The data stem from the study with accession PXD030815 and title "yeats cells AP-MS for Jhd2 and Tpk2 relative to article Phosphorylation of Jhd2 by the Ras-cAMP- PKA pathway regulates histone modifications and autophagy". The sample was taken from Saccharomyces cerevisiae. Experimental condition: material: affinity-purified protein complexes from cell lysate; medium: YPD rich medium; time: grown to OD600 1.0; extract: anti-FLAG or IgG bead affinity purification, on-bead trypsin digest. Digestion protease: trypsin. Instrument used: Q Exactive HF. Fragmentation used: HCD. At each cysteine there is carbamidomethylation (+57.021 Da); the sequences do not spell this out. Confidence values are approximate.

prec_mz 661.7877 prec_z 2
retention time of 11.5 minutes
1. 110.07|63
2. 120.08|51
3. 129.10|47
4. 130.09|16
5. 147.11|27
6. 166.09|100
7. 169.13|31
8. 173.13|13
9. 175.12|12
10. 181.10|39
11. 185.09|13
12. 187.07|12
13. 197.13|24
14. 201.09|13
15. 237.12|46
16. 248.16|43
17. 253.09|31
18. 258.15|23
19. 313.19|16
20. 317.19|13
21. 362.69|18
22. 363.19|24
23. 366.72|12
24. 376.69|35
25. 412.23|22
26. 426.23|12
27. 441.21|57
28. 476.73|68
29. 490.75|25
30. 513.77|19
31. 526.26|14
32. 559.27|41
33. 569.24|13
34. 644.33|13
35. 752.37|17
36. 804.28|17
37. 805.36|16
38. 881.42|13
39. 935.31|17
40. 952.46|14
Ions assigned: 110.07 [H immonium], 129.10 [y1-H2O], 130.09 [y1-NH3], 147.11 [y1], 253.09 [b2], 258.15 [y2-NH3], 804.28 [b7], 935.31 [b8]
Best hit: HDSEYGDMIQK
P(correct): 0.90
Modifications: none | Chemical formula: C55H83N15O21S | Matched intensity: 22% | Bond coverage: 4 of 10 | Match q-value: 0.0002 | Protein match: Proteasome activator BLM10 (BLM10, P43583) | Measured neutral mass: 1321.561 Da | Residues whose order the peaks leave open: H1-D2, S3-D7, I9-Q10